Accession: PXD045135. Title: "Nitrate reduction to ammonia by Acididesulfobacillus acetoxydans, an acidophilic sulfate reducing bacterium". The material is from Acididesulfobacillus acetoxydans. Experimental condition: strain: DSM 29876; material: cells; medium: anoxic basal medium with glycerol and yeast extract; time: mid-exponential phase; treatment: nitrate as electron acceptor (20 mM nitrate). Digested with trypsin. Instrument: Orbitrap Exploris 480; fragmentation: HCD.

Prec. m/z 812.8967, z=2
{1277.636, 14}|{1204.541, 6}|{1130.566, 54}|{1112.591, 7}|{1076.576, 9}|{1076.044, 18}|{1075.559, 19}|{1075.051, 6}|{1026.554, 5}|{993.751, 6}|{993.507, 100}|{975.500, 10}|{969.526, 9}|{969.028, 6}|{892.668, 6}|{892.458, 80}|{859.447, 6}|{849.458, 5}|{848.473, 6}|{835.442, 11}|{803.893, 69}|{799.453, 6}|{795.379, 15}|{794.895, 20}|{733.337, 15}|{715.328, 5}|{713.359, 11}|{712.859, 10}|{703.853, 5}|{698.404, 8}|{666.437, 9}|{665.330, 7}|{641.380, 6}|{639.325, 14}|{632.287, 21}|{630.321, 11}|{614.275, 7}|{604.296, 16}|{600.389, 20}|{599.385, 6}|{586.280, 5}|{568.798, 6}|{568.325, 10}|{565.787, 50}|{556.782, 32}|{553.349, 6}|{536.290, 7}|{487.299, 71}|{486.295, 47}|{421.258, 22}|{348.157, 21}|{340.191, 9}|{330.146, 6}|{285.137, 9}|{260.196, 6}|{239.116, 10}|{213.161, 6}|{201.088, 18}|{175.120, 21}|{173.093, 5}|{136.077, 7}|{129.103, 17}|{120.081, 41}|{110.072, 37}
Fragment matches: 175.120 is y1 +R, 421.258 is y3 +FV, 536.290 is y4 +D, 665.330 is y5 +E, 835.442 is y7 +GI, 892.458 is y8 +G, 993.507 is y9 +T, 1130.566 is y10 +H, 565.787 is y10(2+), 1277.636 is y11 +F, 639.325 is y11(2+), 712.859 is y12(2+) +F, 201.088 is b2 +EA, 348.157 is b3 +F, 632.287 is b5 +FH, 733.337 is b6 +T, 1204.541 is b11, 975.500 is y9-H2O, 556.782 is y10-H2O(2+), 630.321 is y11-H2O(2+), 703.853 is y12-H2O(2+), 330.146 is b3-H2O, 614.275 is b5-H2O, 715.328 is b6-H2O, 173.093 is a2, 604.296 is a5, 803.893 is prec-H2O(2+), 239.116 is int. HT, 285.137 is int. FH, 110.072 is imm H, 120.081 is imm F, 713.359 is y12(2+) iso1
Peptide call: EAFFHTGGIEDFVR (prob. 99%)
Monoisotopic mass: 1623.7682 Da | Precursor mass error: +6.6 ppm | Explained intensity: 66% | Backbone bonds with an ion: 10 of 13 | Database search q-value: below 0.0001 | Protein match: DNA gyrase subunit B (gyrB, A0A8S0WL58) | Protein's organism: Acididesulfobacillus acetoxydans | Precursor neutral mass: 1623.779 Da | Residues the ladder does not order: E1-A2, G8-I9, F12-V13